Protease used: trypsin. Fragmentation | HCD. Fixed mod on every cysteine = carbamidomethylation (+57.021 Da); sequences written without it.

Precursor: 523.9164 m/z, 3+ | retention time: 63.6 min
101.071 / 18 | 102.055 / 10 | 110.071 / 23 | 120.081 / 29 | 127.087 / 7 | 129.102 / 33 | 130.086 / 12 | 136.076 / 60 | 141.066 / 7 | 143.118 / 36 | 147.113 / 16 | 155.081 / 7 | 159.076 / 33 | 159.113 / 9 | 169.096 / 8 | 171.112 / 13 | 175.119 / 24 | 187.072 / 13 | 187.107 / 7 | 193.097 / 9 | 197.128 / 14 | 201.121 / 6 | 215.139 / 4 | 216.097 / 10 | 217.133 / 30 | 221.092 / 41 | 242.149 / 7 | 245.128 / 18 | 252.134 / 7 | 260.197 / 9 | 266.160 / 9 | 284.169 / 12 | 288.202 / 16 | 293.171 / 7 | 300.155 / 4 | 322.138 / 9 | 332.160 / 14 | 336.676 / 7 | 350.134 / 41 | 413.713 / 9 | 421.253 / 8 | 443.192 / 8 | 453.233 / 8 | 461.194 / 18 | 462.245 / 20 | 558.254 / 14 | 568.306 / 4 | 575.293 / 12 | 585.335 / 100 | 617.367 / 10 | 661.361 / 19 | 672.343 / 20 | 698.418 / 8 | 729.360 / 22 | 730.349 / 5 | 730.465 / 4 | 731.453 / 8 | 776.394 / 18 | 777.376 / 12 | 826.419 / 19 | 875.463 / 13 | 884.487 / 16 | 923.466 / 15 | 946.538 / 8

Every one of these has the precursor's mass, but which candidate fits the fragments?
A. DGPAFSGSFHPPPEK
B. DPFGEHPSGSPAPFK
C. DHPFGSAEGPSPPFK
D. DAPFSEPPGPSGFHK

DAPFSEPPGPSGFHK, candidate D. The b and y ion matches total 2 for A, 1 for B, 1 for C and 11 for D.

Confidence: firm, 99%
Fragment annotation: 102.055 [Imm-E] | 110.071 [Imm-H] | 120.081 [Imm-F] | 129.102 [y(1)-H2O] | 130.086 [y(1)-NH3] | 147.113 [y(1)] | 159.076 [a(2)] | 187.072 [b(2)] | 252.134 [int. PPG] | 266.160 [y(2)-H2O] | 284.169 [y(2)] | 332.160 [int. PFS] | 336.676 [y(6)^2] | 413.713 [y(8)^2] | 453.233 [y(9)-H2O^2] | 462.245 [y(9)^2] | 558.254 [int. PFSEP] | 575.293 [y(5)] | 672.343 [y(6)] | 729.360 [y(7)] | 826.419 [y(8)] | 923.466 [y(9)]